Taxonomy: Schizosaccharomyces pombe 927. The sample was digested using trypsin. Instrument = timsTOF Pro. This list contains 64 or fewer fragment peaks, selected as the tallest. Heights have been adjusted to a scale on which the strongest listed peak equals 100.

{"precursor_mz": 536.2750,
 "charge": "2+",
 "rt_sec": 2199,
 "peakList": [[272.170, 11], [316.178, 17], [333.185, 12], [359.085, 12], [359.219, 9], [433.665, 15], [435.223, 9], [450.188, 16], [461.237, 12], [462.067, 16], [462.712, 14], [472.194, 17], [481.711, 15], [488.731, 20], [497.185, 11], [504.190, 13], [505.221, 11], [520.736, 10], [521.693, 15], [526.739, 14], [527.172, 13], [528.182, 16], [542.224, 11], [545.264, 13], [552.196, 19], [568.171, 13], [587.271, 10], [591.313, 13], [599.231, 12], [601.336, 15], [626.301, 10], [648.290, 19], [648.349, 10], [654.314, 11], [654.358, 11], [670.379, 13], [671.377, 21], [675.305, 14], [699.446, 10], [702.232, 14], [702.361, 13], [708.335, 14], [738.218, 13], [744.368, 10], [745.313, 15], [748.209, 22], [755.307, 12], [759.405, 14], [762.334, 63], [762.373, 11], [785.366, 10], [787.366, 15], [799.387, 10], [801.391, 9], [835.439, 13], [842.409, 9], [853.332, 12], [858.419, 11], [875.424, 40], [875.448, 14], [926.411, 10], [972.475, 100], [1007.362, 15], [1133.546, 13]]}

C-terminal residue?
It is arginine (R).

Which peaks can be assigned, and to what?
y3 (333.185), y6 (648.290), y7 (762.334), y8 (875.424), y9 (972.475), y7-17 (745.313)

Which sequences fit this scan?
{"VPLNAEDASR": "99%"}

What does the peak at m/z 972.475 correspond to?
The m/z 972.475 peak is y9, meaning the last 9 residues (PLNAEDASR), charge 1+.

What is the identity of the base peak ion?
The peak at m/z 972.475 is y9: the last 9 residues (PLNAEDASR), charge 1+.

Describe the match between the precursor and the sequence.
Computed m/z 536.2751, giving -0.2 ppm error.

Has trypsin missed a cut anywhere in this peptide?
No.